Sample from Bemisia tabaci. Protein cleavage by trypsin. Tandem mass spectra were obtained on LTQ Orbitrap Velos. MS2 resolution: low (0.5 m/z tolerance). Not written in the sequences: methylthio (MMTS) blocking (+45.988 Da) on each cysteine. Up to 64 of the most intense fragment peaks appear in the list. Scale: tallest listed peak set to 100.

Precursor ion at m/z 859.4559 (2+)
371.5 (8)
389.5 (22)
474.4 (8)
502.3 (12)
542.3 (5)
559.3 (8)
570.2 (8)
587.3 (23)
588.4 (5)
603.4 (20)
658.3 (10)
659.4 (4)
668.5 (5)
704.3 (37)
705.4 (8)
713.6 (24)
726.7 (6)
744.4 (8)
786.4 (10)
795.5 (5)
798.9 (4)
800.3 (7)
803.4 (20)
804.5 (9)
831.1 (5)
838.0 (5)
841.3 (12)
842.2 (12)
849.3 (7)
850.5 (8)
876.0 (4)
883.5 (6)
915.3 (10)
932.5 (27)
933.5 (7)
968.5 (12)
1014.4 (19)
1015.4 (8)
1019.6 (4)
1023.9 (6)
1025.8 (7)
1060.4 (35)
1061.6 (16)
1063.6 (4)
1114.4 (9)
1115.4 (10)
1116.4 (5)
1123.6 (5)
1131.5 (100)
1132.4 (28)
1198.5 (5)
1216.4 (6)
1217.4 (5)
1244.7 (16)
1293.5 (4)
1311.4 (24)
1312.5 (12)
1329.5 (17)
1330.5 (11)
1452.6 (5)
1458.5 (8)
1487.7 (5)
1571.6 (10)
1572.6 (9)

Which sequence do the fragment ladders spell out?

The precursor m/z of 859.4559 at charge 2+ translates to a neutral mass of 1716.897 Da.

y ladder, read from the C-terminal end, beginning with water plus a proton (19.018):
y? 502.3: +483.3 = a gap that this step does not resolve
y? 603.4: +101.1 = T
y? 704.3: +100.9 = T
y? 803.4: +99.1 = V
y? 932.5: +129.1 = E
y? 1060.4: +127.9 = K/Q
y? 1131.5: +71.1 = A
y? 1244.7: +113.2 = L/I
y? 1487.7: +243.0 = maybe D + K/Q, or E + N, or G + W, or R + S; order not shown
The last y ion falls 230.2 short of MH+, which corresponds to maybe D + D, or E + T, or M + V; order not shown

b ions, from the N-terminus, starting at a proton (1.007):
b? 474.4: +473.4 = a gap that this step does not resolve
b? 587.3: +112.9 = L/I
b? 658.3: +71.0 = A
b? 786.4: +128.1 = K/Q
b? 915.3: +128.9 = E
b? 1014.4: +99.1 = V
b? 1115.4: +101.0 = T
b? 1216.4: +101.0 = T
b? 1329.5: +113.1 = L/I
b? 1458.5: +129.0 = E
b? 1571.6: +113.1 = L/I
Gap from the last b ion to MH+ - H2O: 128.3 = K/Q

Putting the steps together: [gap 230.2][gap 243.0]LA(K/Q)EVTTLEL(K/Q). This is not a full sequence. I and L are not distinguished.

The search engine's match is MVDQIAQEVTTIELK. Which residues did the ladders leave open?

230.2 = MV (calculated 230.109)
243.0 = DQ (calculated 243.086)
Its calculated mass is 1716.897 Da, and the precursor gives 1716.897.

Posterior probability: 0.99
Peak labels:
- 474.4: b4
- 502.3: y4
- 559.3: a5
- 570.2: b5-NH3
- 587.3: b5
- 588.4: b5 M+1
- 603.4: y5
- 658.3: b6
- 659.4: b6 M+1
- 704.3: y6
- 705.4: y6 M+1
- 744.4: y13++
- 786.4: b7
- 803.4: y7
- 804.5: y7 M+1
- 850.5: precursor-H2O++
- 915.3: b8
- 932.5: y8
- 933.5: y8 M+1
- 1014.4: b9
- 1015.4: b9 M+1
- 1060.4: y9
- 1061.6: y9 M+1
- 1115.4: b10
- 1116.4: b10 M+1
- 1131.5: y10
- 1132.4: y10 M+1
- 1198.5: b11-H2O
- 1216.4: b11
- 1217.4: b11 M+1
- 1244.7: y11
- 1329.5: b12
- 1330.5: b12 M+1
- 1458.5: b13
- 1487.7: y13
- 1571.6: b14
- 1572.6: b14 M+1